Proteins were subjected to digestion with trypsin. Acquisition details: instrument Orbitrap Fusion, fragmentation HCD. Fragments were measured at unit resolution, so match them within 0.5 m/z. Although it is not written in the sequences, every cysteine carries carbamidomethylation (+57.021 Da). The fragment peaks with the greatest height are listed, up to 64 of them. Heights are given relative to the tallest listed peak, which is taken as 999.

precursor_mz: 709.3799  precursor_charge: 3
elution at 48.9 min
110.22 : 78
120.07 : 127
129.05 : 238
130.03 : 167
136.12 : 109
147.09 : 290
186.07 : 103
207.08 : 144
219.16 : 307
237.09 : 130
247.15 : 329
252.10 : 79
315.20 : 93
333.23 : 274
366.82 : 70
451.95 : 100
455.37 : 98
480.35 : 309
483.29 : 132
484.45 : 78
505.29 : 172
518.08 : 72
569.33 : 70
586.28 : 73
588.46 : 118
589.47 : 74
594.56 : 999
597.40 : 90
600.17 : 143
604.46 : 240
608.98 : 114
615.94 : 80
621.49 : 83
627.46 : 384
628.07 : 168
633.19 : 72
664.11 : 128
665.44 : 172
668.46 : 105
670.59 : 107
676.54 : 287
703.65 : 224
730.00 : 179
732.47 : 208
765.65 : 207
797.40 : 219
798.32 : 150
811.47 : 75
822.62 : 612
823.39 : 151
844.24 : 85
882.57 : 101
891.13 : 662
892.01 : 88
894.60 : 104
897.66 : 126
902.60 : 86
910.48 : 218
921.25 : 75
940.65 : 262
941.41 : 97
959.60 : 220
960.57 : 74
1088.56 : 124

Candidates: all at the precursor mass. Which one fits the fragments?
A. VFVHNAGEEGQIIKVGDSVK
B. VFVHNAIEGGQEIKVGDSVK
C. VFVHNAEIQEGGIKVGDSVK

C, which is VFVHNAEIQEGGIKVGDSVK. Matched b and y ions stand at 17 for A, 21 for B and 27 for C.

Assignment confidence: 0.99
Fragment ions:
594.56 → y17+++
891.13 → y17++
822.62 → y16++
627.46 → y18+++
247.15 → b2
480.35 → y10++
219.16 → a2
147.09 → y1
676.54 → y19+++
333.23 → y3
940.65 → y18++
604.46 → y6 or b11-NH3++
703.65 → parent-H2O+++
959.60 → y10
797.40 → b7
910.48 → b8
732.47 → y7
765.65 → y15++
730.00 → y14++
505.29 → y5
665.44 → y13++
483.29 → b4
120.07 → imm(F)
897.66 → b17++
1088.56 → y11
608.98 → y12++
668.46 → b6
451.95 → y9++
315.20 → y3-H2O
597.40 → b5
902.60 → y9
110.22 → imm(H)
811.47 → b15++
960.57 → y10 iso1
586.28 → y6-H2O
366.82 → y7++
569.33 → a5